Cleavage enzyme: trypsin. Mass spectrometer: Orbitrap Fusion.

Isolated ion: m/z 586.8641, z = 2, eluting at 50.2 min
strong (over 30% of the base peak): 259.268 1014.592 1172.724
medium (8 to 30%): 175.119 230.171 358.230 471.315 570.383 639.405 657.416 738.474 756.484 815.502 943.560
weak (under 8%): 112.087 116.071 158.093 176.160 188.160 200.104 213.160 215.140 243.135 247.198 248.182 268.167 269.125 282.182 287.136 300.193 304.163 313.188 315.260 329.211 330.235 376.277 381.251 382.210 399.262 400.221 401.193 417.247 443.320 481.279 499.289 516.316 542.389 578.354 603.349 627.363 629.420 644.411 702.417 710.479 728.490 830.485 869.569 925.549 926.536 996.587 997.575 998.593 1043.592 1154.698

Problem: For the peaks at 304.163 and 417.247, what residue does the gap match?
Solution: The match is leucine or isoleucine (L/I): gap 113.084, residue mass 113.084.

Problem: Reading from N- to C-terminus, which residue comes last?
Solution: Arginine, i.e. R.

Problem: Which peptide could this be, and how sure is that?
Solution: [+229.1629]-QLVSVIER
Assignment confidence: very strong, 99%
Other possibilities: none

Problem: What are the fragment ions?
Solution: Imm-R-17 112.087, y1-17 158.093, y1 175.119, whole tag 230.171, int LVS-18 282.182, y2-17 287.136, int LVS 300.193, y2 304.163, a1 330.235, b1 358.230, int LVSV 399.262, y3-17 400.221, y3 417.247, a2 443.320, b2 471.315, y4-17 499.289, y4 516.316, a3 542.389, b3 570.383, precursor-17^2 578.354, y5 603.349, a4 629.420, b4-18 639.405, b4 657.416, y6 702.417, a5 728.490, b5-18 738.474, b5 756.484, y7 815.502, b6 869.569, precursor 1172.724

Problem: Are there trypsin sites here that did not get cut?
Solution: No missed sites.

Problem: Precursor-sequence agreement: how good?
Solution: Calculated m/z 586.8637 implies an error of +0.8 ppm.

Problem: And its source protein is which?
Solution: Iron-sulfur cluster assembly protein SufD (sufD, O32165), residues 427 to 434.

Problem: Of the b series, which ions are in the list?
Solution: b1, b2, b3, b4, b5 and b6.